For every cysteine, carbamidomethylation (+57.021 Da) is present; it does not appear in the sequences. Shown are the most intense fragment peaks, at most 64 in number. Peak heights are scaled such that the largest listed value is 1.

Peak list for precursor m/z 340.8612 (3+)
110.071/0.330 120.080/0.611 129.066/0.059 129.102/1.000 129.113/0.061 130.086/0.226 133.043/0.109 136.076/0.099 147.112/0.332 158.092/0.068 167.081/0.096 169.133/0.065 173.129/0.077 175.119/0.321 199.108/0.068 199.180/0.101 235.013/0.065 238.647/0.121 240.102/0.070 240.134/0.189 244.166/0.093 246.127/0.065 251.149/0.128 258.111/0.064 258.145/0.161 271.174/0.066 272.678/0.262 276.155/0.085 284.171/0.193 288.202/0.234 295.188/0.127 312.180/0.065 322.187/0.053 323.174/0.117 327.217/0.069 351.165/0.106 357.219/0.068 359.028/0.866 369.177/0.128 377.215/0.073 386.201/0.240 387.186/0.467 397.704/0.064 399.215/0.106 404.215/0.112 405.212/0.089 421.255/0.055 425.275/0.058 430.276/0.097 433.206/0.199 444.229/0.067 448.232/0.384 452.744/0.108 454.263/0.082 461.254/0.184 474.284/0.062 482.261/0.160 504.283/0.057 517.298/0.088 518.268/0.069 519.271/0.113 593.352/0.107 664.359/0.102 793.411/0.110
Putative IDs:
1. VKEFLQEK (99%)
Mods: none | Matched intensity: 39% | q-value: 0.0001 | Neutral mass: 1019.562 Da
Matched peaks: {"147.11": "y1", "276.16": "y2", "404.22": "y3", "517.30": "y4", "664.36": "y5", "793.41": "y6", "461.25": "y7^2+", "357.22": "b3", "504.28": "b4", "129.10": "y1-18", "130.09": "y1-17", "258.15": "y2-18", "386.20": "y3-18", "387.19": "y3-17", "452.74": "y7-17^2+", "405.21": "internal KEF", "120.08": "F immonium"}

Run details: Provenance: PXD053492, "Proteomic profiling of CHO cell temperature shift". The origin of the sample is Cricetulus griseus. Recorded for this sample: strain: CHO-K1 (monoclonal antibody producing); material: cells; medium: SFM-II; treatment: temperature shift to 31 °C. The digestion used trypsin. Fragmentation by HCD; spectra measured on Orbitrap Eclipse.